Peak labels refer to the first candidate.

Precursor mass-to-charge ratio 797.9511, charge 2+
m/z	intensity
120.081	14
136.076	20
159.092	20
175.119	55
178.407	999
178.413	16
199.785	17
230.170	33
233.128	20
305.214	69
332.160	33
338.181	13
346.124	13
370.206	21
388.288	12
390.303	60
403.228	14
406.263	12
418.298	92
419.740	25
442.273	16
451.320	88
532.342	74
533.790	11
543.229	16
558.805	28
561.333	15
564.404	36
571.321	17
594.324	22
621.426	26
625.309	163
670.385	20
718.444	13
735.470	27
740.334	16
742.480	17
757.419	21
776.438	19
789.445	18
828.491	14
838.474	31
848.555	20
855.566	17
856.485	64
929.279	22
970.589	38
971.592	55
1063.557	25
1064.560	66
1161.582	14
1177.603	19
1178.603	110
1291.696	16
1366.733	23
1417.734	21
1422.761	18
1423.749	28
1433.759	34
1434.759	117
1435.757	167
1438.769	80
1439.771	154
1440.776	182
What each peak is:
y1+ +R: 175.119
y2+ +Y: 338.181
y4+ +WT: 625.309
y5+ +D: 740.334
y8+ +PLL: 1063.557
y9+ +N: 1177.603
b1+ +(+304.21)-I: 418.298
b2+ +N: 532.342
b4+ +PL: 742.480
b5+ +L: 855.566
b6+ +D: 970.589
a1+: 390.303
precursor-NH3++: 789.445
immonium Y: 136.076
immonium W: 159.092
tag ion: 305.214
Plausible peptides:
- (+304.21)-INPLLDWTYR (99%)
Modified residues: a TMTpro tag on the N-terminus | Intensity explained: 20% | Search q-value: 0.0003 | Source protein: FAD synthase (FLAD1, Q8NFF5) | Precursor neutral mass: 1593.888 Da | Order not shown by the fragments: P3-L4, W7-T8
Probable co-eluting peptide: (+304.21)-HEVSVPYAMNLLNGIK(+304.21) [z=3] - y1+ 451.320, y2+ 564.404, y3+ 621.426, b3+ 670.385, y4+ 735.470, b4+ 757.419, y5+ 848.555, b5+ 856.485

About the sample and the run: Sample origin: Homo sapiens. Digestion protease: trypsin. Fragmentation: HCD; instrument: Orbitrap Fusion Lumos.